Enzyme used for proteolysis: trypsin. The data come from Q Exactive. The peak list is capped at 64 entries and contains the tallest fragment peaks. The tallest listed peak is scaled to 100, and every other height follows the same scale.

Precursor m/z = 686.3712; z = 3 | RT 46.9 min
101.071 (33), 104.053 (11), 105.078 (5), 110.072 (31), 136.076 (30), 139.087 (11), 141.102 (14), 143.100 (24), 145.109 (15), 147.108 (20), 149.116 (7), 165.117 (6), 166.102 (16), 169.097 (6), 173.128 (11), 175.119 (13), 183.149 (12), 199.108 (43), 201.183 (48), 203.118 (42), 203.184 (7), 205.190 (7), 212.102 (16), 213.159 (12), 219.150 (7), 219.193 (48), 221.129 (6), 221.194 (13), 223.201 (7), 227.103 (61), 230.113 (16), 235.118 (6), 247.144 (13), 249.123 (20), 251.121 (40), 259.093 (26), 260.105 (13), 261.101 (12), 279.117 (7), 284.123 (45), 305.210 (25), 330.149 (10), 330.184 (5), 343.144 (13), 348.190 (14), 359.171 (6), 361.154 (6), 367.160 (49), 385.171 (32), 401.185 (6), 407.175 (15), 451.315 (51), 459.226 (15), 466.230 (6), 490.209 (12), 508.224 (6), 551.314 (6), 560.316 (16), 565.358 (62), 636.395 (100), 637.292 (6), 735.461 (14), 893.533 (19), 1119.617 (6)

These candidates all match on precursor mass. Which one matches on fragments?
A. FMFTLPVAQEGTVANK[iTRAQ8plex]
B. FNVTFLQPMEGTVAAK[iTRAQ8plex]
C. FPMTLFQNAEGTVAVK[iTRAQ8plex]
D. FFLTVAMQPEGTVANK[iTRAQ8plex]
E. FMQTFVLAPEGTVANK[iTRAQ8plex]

Which one? E, FMQTFVLAPEGTVANK[iTRAQ8plex]. Matched b and y ion counts: 6 for A, 1 for B, 1 for C, 7 for D and 10 for E.

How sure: confident, 99%
Peaks accounted for:
101.071: immonium Q
104.053: immonium M
251.121: a2
261.101: b2-H2O
279.117: b2
284.123: int PEG
305.210: cleaved tag
343.144: int MQT-H2O
348.190: int TFV
361.154: int MQT
385.171: int PEGT
407.175: b3
451.315: y1
490.209: b4-H2O
508.224: b4
551.314: y8-H2O(2+)
560.316: y8(2+)
565.358: y2
636.395: y3
735.461: y4
893.533: y6
1119.617: y8